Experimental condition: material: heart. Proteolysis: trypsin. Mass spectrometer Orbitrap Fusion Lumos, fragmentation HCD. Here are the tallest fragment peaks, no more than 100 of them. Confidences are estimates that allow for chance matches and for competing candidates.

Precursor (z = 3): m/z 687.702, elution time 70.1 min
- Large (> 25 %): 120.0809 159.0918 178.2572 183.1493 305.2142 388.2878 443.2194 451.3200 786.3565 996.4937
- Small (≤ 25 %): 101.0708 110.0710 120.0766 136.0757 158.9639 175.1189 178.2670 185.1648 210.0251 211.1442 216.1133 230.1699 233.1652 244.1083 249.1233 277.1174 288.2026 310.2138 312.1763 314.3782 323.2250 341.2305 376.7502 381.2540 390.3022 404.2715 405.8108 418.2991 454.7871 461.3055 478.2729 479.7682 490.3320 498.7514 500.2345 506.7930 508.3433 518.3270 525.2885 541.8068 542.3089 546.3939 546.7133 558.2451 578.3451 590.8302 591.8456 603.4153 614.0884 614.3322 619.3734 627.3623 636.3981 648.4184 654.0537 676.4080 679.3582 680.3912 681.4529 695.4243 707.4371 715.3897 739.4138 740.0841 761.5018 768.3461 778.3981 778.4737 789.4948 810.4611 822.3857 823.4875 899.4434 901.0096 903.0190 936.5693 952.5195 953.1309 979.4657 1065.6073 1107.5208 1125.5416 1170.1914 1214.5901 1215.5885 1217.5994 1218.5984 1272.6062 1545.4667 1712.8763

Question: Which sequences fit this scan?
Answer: LK[TMTpro]GWFEPIVEDMHR
Assignment confidence: 99%

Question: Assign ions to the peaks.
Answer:
  110.0710 immonium H
  120.0809 immonium F
  159.0918 immonium W
  175.1189 y1
  305.2142 tag ion
  310.2138 internal PIV
  312.1763 y2
  443.2194 y3
  498.7514 y8 2+
  546.3939 b2
  558.2451 y4
  603.4153 b3
  676.4080 internal K[TMTpro]GW
  761.5018 a4
  768.3461 y6-H2O
  786.3565 y6
  789.4948 b4
  899.4434 y7
  936.5693 b5
  979.4657 y8-NH3
  996.4937 y8
  1065.6073 b6
  1107.5208 y9-H2O
  1125.5416 y9
  1272.6062 y10

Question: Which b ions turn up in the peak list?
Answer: b2, b3, b4, b5 and b6.

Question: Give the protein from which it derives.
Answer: Apolipoprotein E (Apoe, P08226), residues 271 to 284.